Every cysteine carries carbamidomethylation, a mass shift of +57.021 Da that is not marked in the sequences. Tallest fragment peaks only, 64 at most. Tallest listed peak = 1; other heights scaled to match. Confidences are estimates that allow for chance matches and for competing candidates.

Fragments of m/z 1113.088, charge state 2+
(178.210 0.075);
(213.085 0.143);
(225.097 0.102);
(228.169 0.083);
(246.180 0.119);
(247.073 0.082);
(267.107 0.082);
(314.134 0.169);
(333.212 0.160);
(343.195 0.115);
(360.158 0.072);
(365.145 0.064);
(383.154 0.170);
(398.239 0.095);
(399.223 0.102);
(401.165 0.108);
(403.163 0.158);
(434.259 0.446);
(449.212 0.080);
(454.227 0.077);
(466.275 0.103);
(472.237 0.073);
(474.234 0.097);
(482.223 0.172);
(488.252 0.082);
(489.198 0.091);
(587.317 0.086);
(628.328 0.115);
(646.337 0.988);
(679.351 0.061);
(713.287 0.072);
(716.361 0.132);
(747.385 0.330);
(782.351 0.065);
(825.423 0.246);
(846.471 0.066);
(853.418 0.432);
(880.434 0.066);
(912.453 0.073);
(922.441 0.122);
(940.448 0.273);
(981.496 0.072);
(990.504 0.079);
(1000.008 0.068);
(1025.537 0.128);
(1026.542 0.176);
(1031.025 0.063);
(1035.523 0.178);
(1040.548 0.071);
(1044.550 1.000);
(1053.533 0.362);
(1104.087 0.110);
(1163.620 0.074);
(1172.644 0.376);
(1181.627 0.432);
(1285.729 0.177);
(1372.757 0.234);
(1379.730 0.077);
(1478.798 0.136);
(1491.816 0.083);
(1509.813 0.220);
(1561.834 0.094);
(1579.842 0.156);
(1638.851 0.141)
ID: VKDMIEHSLKPTVTPDTSVK [99%]
Modified residues: none; Formula: C97H165N25O32S; Calculated mass: 2224.1773 Da; Explained intensity: 87%; Bonds covered: 15 of 19; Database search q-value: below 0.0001; Species: Flavobacterium johnsoniae; Measured neutral mass: 2224.161 Da; Residues whose order the peaks leave open: V1-K2, P11-T12, P15-D16, V19-K20
Fragment matches: {"y2": 246.180, "y3": 333.212, "y4": 434.259, "y6": 646.337, "y7": 747.385, "y10": 1044.550, "y11": 1172.644, "y12": 1285.729, "y13": 1372.757, "y14": 1509.813, "y15": 1638.851, "b2": 228.169, "b3": 343.195, "b4": 474.234, "b5": 587.317, "b6": 716.361, "b7": 853.418, "b8": 940.448, "b9": 1053.533, "b10": 1181.627, "b12": 1379.730, "b13": 1478.798, "b14": 1579.842, "b18^2+": 990.504, "y6-H2O": 628.328, "y10-H2O": 1026.542, "y14-H2O": 1491.816, "b8-H2O": 922.441, "b9-H2O": 1035.523, "b10-H2O": 1163.620, "b14-H2O": 1561.834, "b18-H2O^2+": 981.496, "b19-H2O^2+": 1031.025, "a7": 825.423, "a8": 912.453, "a9": 1025.537, "precursor-H2O^2+": 1104.087, "internal-PD": 213.085, "internal-HS": 225.097, "internal-DM": 247.073, "internal-EH": 267.107, "internal-TPD": 314.134, "internal-DMI": 360.158, "internal-PTVT": 399.223, "internal-PDTS": 401.165, "internal-HSLK": 466.275, "internal-KDMI": 488.252, "internal-DMIE": 489.198}

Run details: Biological source: Flavobacterium johnsoniae UW101. Protease: trypsin. The instrument used was Orbitrap Fusion Lumos.